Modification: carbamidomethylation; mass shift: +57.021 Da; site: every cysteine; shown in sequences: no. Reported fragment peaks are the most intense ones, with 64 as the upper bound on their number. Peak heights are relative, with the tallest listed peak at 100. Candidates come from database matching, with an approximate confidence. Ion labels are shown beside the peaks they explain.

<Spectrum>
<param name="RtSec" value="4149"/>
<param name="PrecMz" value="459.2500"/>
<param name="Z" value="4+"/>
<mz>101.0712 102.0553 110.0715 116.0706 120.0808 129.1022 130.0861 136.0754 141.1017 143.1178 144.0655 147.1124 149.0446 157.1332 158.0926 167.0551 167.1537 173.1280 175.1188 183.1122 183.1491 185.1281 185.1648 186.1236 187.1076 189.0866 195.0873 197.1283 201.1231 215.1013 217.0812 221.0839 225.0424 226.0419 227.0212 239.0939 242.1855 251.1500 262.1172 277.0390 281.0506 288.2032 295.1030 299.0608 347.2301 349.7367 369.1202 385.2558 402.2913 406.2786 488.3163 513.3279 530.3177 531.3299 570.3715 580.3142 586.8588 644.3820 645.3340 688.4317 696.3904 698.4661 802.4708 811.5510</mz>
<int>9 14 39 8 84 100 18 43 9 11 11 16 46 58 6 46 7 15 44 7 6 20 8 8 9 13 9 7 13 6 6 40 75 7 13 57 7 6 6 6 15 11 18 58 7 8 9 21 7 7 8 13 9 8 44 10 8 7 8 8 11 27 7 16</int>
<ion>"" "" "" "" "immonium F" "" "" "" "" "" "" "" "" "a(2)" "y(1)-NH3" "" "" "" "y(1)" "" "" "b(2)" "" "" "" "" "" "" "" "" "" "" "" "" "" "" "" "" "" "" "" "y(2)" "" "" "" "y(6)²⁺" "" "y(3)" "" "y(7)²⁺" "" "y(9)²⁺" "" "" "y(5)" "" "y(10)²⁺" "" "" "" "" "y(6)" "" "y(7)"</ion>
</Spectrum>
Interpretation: ALDTM(+15.99)NFDVIKGKPIR - 90%
Molecular formula: C81H136N22O24S | Theoretical neutral mass: 1832.9819 Da | Protein: Polyadenylate-binding protein 4 (PABPC4, Q13310) | Position in protein: 68-83 | Organism: Homo sapiens | Measured neutral mass: 1832.971 Da | Order taken from the database: A1-L2, D3-N6, D8-V9, G12-K13

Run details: Sample organism: Homo sapiens. Sample conditions: material: primary fibroblasts; treatment: untreated control; extract: nuclear protein fraction; method: LC-MS/MS Q Exactive, data-dependent, label-free. The protease here was trypsin. MS2 fragmentation method: HCD.